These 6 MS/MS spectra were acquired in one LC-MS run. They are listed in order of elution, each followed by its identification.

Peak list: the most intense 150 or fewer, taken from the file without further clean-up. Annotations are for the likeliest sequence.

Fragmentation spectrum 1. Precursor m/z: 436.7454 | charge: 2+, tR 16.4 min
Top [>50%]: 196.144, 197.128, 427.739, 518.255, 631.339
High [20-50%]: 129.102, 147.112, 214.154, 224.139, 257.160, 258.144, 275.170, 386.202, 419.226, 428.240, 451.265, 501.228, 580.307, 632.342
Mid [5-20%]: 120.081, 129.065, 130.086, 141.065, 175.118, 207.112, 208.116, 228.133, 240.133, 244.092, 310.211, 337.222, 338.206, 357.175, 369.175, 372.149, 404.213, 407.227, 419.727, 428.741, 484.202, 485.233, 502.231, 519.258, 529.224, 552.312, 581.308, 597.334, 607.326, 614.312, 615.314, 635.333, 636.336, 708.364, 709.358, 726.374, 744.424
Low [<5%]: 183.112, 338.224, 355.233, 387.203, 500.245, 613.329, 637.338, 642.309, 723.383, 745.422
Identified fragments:
129.102 → y1-H2O
130.086 → y1-NH3
147.112 → y1
214.154 → a2
224.139 → b2-H2O
228.133 → int LN
244.092 → int NE
257.160 → y2-H2O
258.144 → y2-NH3
275.170 → y2
337.222 → b3-H2O
338.206 → b3-NH3
338.224 → b3-H2O+i
355.233 → b3
357.175 → int LNE
372.149 → int NEQ
386.202 → y3-H2O
387.203 → y3-H2O+i
404.213 → y3
427.739 → precursor-H2O²⁺
428.240 → precursor-H2O²⁺+i
428.741 → precursor-H2O²⁺+2i
451.265 → b4-H2O
485.233 → int LNEQ
500.245 → y4-H2O
501.228 → y4-NH3
502.231 → y4-NH3+i
518.255 → y4
519.258 → y4+i
580.307 → b5-H2O
581.308 → b5-H2O+i
613.329 → y5-H2O
614.312 → y5-NH3
615.314 → y5-NH3+i
631.339 → y5
632.342 → y5+i
708.364 → b6-H2O
726.374 → b6
744.424 → y6
745.422 → y6+i
Possible sequences: {"QLLNEQK": 0.95}
Calculated monoisotopic mass: 871.4763 Da
Matched intensity: 74%
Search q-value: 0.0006
Measured neutral mass: 871.476 Da

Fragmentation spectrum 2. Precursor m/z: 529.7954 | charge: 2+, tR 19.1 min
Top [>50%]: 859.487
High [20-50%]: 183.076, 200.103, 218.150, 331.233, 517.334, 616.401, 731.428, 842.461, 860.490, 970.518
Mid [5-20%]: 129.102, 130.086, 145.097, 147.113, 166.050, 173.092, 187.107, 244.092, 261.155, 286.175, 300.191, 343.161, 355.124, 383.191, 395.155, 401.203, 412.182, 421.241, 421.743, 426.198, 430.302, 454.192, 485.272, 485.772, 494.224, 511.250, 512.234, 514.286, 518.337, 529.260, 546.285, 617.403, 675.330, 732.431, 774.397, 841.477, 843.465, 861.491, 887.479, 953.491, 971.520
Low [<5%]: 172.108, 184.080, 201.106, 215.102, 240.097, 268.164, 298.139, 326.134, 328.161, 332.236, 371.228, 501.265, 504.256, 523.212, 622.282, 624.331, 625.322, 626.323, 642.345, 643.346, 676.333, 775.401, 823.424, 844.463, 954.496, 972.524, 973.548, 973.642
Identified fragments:
129.102 → y1-H2O
130.086 → y1-NH3
147.113 → y1
172.108 → a2
183.076 → b2-NH3
184.080 → b2-NH3+i
187.107 → int VS
200.103 → b2
201.106 → b2+i
215.102 → int DV
218.150 → y2
244.092 → int QD
268.164 → int VSV-H2O
286.175 → int VSV
300.191 → y6-NH3²⁺
328.161 → b3
331.233 → y3
332.236 → y3+i
343.161 → int QDV
371.228 → int SVLA
401.203 → int DVSV
421.241 → y8-H2O²⁺
421.743 → y8-H2O²⁺+i
430.302 → y4
485.272 → y9-H2O²⁺
485.772 → y9-H2O²⁺+i
517.334 → y5
518.337 → y5+i
616.401 → y6
617.403 → y6+i
731.428 → y7
732.431 → y7+i
823.424 → b8-H2O
841.477 → y8-H2O
842.461 → y8-NH3
843.465 → y8-NH3+i
844.463 → y8-NH3+2i
859.487 → y8
860.490 → y8+i
861.491 → y8+2i
970.518 → y9-NH3
971.520 → y9-NH3+i
972.524 → y9-NH3+2i
Possible sequences: {"AQQDVSVLAK": 0.99}
Calculated monoisotopic mass: 1057.5768 Da
Matched intensity: 77%
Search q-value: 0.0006
Measured neutral mass: 1057.576 Da

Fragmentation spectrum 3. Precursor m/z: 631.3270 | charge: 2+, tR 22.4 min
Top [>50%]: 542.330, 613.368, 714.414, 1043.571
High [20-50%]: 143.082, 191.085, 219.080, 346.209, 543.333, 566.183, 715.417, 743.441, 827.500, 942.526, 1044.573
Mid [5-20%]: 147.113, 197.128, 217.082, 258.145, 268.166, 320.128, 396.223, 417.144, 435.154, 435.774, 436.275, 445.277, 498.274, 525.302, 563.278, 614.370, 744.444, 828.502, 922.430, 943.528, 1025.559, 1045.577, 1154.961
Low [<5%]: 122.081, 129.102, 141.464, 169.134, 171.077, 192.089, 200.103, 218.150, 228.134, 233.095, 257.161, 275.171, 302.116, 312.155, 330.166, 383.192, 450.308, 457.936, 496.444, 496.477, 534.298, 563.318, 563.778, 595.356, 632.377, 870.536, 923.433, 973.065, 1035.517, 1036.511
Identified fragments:
129.102 → y1-H2O
147.113 → y1
169.134 → int PV-CO
191.085 → a2
192.089 → a2+i
197.128 → int PV
200.103 → int AQ
217.082 → int TD
219.080 → b2
233.095 → int MT
257.161 → y2-H2O
258.145 → y2-NH3
268.166 → int APV
275.171 → y2
302.116 → b3-H2O
312.155 → int TDL-H2O
320.128 → b3
330.166 → int TDL
346.209 → y3
396.223 → int PVAQ
417.144 → b4-H2O
435.154 → b4
445.277 → y4
525.302 → y5-NH3
542.330 → y5
543.333 → y5+i
613.368 → y6
614.370 → y6+i
714.414 → y7
715.417 → y7+i
827.500 → y8
828.502 → y8+i
942.526 → y9
943.528 → y9+i
1025.559 → y10-H2O
1043.571 → y10
1044.573 → y10+i
1045.577 → y10+2i
Possible sequences: {"SMTDLTAPVAQK": 0.99}
Calculated monoisotopic mass: 1260.6384 Da
Matched intensity: 74%
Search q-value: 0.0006
Measured neutral mass: 1260.639 Da

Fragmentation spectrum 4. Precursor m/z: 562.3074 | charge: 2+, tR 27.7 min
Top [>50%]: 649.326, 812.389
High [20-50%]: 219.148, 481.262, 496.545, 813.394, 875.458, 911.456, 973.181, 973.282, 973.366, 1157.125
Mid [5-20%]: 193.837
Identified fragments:
649.326 → y5
812.389 → y6
813.394 → y6+i
911.456 → y7
Possible sequences: {"VLVYFEPTR": 0.90}
Calculated monoisotopic mass: 1122.6073 Da
Matched intensity: 48%
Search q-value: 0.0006
Measured neutral mass: 1122.600 Da

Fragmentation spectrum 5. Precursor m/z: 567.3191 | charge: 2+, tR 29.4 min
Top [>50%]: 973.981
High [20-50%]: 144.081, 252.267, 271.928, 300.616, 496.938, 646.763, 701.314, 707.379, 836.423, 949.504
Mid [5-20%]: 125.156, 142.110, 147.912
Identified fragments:
707.379 → y6
836.423 → y7
949.504 → y8
Possible sequences: {"ALLESFGLQR": 0.90}
Calculated monoisotopic mass: 1132.6241 Da
Matched intensity: 24%
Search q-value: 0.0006
Measured neutral mass: 1132.624 Da

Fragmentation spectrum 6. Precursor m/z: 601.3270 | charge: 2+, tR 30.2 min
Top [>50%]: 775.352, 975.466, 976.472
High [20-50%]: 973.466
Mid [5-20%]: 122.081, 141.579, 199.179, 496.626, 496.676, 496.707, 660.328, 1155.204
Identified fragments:
199.179 → a2
660.328 → y6
775.352 → y7
975.466 → y9
976.472 → y9+i
Possible sequences: {"LLSLDDLADAR": 0.90}
Calculated monoisotopic mass: 1200.6350 Da
Matched intensity: 66%
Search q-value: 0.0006
Measured neutral mass: 1200.639 Da

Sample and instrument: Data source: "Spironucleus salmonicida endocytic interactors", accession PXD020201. Organism of origin: Spironucleus salmonicida. The study looks at the endocytic system of Giardia lamblia and related metamonads, including clathrin heavy chain (CHC) and light chain across lineages. For Spironucleus salmonicida, HA-tagged CHC interactors were identified by native (non-cross-linked) co-immunoprecipitation, with co-IPs from non-transgenic wild-type parasites as controls. The sample: extract: native anti-HA co-immunoprecipitation eluate. Peptides were generated by digestion with trypsin. Source instrument: Orbitrap Fusion Lumos.